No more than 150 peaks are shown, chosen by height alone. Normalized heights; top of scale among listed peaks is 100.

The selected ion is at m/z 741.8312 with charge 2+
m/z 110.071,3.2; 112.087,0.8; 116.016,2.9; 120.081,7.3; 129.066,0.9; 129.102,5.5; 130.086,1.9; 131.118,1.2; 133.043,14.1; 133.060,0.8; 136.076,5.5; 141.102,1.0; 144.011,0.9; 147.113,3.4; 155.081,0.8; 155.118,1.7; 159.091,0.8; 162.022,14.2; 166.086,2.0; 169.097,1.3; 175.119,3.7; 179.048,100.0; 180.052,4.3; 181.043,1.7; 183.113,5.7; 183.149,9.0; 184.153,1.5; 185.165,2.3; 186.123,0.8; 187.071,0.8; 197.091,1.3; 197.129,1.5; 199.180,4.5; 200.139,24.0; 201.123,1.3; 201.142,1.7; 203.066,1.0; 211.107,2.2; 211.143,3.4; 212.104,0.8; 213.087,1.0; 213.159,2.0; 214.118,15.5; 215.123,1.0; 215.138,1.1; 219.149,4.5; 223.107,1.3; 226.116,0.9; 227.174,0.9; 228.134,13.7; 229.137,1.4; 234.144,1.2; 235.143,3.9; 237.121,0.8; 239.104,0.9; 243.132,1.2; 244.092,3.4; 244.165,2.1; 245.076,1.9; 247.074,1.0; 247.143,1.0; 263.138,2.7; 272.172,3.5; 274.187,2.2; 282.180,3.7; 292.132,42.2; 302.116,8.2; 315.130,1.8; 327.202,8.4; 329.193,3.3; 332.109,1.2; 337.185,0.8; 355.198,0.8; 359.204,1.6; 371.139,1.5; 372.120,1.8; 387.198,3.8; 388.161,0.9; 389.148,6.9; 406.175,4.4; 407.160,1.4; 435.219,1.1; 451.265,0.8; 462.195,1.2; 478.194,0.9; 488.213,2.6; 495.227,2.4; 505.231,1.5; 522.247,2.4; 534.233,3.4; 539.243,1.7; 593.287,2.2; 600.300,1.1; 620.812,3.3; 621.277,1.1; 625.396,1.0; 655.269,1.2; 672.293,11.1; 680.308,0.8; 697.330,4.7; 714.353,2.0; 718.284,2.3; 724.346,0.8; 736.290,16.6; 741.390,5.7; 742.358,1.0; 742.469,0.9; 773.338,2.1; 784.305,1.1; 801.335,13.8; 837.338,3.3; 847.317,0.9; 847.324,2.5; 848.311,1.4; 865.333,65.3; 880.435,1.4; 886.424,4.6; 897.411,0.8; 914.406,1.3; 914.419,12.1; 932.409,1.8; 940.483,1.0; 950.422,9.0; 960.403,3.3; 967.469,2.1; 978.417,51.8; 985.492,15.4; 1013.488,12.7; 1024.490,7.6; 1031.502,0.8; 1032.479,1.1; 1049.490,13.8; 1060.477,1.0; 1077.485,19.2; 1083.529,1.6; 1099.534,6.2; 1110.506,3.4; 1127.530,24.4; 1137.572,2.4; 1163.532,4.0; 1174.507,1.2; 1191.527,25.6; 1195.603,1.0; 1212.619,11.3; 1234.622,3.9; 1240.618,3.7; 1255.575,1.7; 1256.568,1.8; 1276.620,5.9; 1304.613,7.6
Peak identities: 112.087 = immonium R-NH3, 133.043 = immonium C(cam), 179.048 = y1, 180.052 = y1 isotope, 185.165 = internal-IV-CO, 186.123 = internal-VN-CO, 200.139 = internal-NL-CO, 201.142 = internal-NL-CO isotope, 203.066 = internal-SD, 213.159 = internal-IV, 214.118 = internal-VN, 215.123 = internal-VN isotope, 215.138 = internal-EI-CO, 228.134 = internal-NL, 229.137 = internal-NL isotope, 243.132 = internal-EI, 245.076 = internal-DE, 292.132 = y2, 327.202 = internal-IVN, 332.109 = internal-SDE, 359.204 = a3, 387.198 = b3, 388.161 = y3-H2O, 389.148 = y3-NH3, 406.175 = y3, 488.213 = y4-NH3, 534.233 = b4, 539.243 = b9++, 672.293 = b6-CH4SO, 718.284 = b6-H2O, 736.290 = b6, 801.335 = b7-CH4SO, 837.338 = a7, 847.324 = b7-H2O, 848.311 = b7-NH3, 865.333 = b7, 914.419 = b8-CH4SO, 932.409 = y8-NH3, 950.422 = a8, 960.403 = b8-H2O, 978.417 = b8, 1013.488 = b9-CH4SO, 1049.490 = a9, 1077.485 = b9, 1127.530 = b10-CH4SO, 1163.532 = a10, 1174.507 = b10-NH3, 1191.527 = b10, 1240.618 = b11-CH4SO, 1276.620 = a11, 1304.613 = b11
Best match: RTEM[Oxidation]SDEIVNLC[Carbamidomethyl]
Match confidence: 99%
Alternatives: none found
Mods: oxidation on M4 and carbamidomethylation on C12
Chemical formula: C58H99N17O24S2
Calculated monoisotopic mass: 1481.6490 Da
Error: -0.8 ppm
Explained intensity: 69%
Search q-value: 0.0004
Protein match: SUMO-activating enzyme subunit (LOC118272617, A0A2H1V9X0)
Position in protein: 598-609
Protein's organism: Spodoptera frugiperda

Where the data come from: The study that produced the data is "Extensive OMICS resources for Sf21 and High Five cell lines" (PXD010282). The study's record names Spodoptera frugiperda and Trichoplusia ni. The sample: strain: Sf21; material: cells; extract: tryptic peptides, high pH reversed-phase prefractionated; method: MaxQuant Andromeda peak list, HCD FTMS. Cleavage enzyme: trypsin. These are deconvoluted peaks, so an ion of higher charge, the precursor included, can appear at its 1+ m/z.